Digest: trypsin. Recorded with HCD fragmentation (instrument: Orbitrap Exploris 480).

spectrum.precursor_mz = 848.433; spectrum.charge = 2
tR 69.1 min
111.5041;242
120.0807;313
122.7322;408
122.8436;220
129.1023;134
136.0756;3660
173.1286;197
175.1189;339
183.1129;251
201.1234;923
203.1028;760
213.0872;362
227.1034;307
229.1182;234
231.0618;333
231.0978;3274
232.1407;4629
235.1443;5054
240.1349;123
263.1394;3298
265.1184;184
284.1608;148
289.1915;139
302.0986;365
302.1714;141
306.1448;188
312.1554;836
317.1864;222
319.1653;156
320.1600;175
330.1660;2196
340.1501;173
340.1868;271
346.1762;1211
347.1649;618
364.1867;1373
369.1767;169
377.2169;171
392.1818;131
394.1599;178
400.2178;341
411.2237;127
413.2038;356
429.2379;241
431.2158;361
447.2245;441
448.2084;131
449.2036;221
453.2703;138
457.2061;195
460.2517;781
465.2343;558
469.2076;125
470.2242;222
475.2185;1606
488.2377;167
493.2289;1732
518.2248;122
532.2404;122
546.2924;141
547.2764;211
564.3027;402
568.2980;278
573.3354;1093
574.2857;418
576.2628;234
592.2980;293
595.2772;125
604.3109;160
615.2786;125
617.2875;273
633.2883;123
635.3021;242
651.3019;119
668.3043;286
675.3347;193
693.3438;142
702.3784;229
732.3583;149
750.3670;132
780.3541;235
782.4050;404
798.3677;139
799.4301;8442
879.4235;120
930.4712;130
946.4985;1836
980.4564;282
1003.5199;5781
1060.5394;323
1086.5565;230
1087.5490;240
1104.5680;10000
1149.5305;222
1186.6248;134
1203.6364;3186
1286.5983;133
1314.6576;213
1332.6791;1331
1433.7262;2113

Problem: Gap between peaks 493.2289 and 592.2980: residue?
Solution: The residue matching the gap of 99.0691 is valine (V), residue mass 99.0684.

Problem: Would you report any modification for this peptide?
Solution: No reportable modification.

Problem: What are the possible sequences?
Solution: YVTEVTGFPEILDGR
Certainty: 99%
Close rivals: none in contention

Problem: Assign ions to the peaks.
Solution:
ion	m/z
F immonium	120.08
Y immonium	136.08
int VT-CO	173.13
y(1)	175.12
int VT-H2O	183.11
int VT	201.12
int TE-CO	203.10
int TE-H2O	213.09
int PE	227.10
int EV	229.12
int TE	231.10
y(2)	232.14
a(2)	235.14
b(2)	263.14
int TGF	306.14
int VTE-H2O	312.16
int VTE	330.17
int PEI	340.19
b(3)-H2O	346.18
y(3)	347.16
b(3)	364.19
y(7)++	400.22
int TEVT	431.22
int PEIL	453.27
y(4)	460.25
a(4)	465.23
b(4)-H2O	475.22
b(4)	493.23
a(5)	564.30
int PEILD	568.30
y(5)	573.34
b(5)-H2O	574.29
b(5)	592.30
b(6)-H2O	675.33
b(6)	693.34
y(6)	702.38
b(7)-H2O	732.36
b(7)	750.37
y(7)-NH3	782.41
y(7)	799.43
b(8)-H2O	879.42
y(8)	946.50
y(9)	1003.52
y(10)-H2O	1086.56
y(10)-NH3	1087.55
y(10)	1104.57
y(11)	1203.64
y(12)-H2O	1314.66
y(12)	1332.68
y(13)	1433.73

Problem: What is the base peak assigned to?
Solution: The annotation at m/z 1104.5680 is y(10), which stands for the last 10 residues (TGFPEILDGR), charge 1+.

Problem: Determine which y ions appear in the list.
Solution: y1, y2, y3, y4, y5, y6, y7, y8, y9, y10, y11, y12 and y13.